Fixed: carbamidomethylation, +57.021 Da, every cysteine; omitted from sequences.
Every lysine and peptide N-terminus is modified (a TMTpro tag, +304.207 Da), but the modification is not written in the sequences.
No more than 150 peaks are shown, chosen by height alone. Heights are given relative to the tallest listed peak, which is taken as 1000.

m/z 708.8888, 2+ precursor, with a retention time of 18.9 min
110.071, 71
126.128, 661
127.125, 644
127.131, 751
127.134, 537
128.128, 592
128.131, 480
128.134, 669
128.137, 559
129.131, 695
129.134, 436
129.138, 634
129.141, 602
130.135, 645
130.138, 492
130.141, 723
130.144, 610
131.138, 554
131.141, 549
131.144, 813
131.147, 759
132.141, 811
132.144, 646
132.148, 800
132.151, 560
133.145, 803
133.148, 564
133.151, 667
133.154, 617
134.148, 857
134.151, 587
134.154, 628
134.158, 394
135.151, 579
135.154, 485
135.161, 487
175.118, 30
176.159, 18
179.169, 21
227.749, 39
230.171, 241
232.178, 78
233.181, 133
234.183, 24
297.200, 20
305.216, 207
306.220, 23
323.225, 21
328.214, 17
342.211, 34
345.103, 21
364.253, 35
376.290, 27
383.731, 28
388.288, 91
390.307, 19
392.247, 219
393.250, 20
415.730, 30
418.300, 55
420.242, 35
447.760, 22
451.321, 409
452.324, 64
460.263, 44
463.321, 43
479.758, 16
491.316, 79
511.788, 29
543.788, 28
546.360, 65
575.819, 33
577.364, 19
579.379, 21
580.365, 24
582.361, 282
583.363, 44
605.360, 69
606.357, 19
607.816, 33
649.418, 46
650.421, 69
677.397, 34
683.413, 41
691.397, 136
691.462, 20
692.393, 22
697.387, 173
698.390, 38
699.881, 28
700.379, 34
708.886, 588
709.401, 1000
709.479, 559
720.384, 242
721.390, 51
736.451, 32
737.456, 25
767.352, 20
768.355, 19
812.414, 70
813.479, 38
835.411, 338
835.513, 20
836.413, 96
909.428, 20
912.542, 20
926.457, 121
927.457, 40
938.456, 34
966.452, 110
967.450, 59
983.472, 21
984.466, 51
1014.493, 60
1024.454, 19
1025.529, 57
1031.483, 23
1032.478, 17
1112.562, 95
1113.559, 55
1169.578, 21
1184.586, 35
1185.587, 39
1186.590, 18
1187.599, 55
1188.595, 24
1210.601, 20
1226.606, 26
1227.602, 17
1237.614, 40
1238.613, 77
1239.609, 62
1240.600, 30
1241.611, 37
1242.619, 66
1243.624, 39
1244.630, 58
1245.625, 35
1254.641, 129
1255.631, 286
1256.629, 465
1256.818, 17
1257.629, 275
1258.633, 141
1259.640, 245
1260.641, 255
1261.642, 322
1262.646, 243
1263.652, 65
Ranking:
* SVNDDMK (confidence 99%)
Monoisotopic mass: 1415.7576 Da | Mass error: +3.9 ppm | Intensity explained: 79% | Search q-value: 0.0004 | Protein match: Mediator of RNA polymerase II transcription subunit 14 (MED14, O60244) | Protein's organism: Homo sapiens | Observed mass: 1415.763 Da
Peak labels: [(126.128, "reporter"), (127.125, "reporter"), (127.131, "reporter"), (127.134, "reporter"), (128.128, "reporter"), (128.131, "reporter"), (128.134, "reporter"), (128.137, "reporter"), (129.131, "reporter"), (129.134, "reporter"), (129.138, "reporter"), (129.141, "reporter"), (130.135, "reporter"), (130.138, "reporter"), (130.141, "reporter"), (130.144, "reporter"), (131.138, "reporter"), (131.141, "reporter"), (131.144, "reporter"), (131.147, "reporter"), (132.141, "reporter"), (132.144, "reporter"), (132.148, "reporter"), (132.151, "reporter"), (133.145, "reporter"), (133.148, "reporter"), (133.151, "reporter"), (133.154, "reporter"), (134.148, "reporter"), (134.151, "reporter"), (134.154, "reporter"), (134.158, "reporter"), (135.151, "reporter"), (135.154, "reporter"), (135.161, "reporter"), (305.216, "tag ion"), (306.220, "tag ion 13C"), (345.103, "NDD internal"), (364.253, "a1"), (392.247, "b1"), (393.250, "b1 13C"), (451.321, "y1"), (452.324, "y1 13C"), (463.321, "a2"), (491.316, "b2"), (577.364, "a3"), (582.361, "y2"), (583.363, "y2 13C"), (605.360, "b3"), (692.393, "a4"), (697.387, "y3"), (698.390, "y3 13C"), (699.881, "p-H2O++"), (700.379, "p-NH3++"), (708.886, "p++"), (720.384, "b4"), (721.390, "b4 13C"), (812.414, "y4"), (835.411, "b5"), (836.413, "b5 13C"), (909.428, "y5-NH3"), (926.457, "y5"), (927.457, "y5 13C"), (938.456, "a6"), (966.452, "b6"), (967.450, "b6 13C"), (1025.529, "y6")]

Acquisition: Organism: Homo sapiens. The sample: material: cells. Protein cleavage by trypsin. Precursors were fragmented using HCD.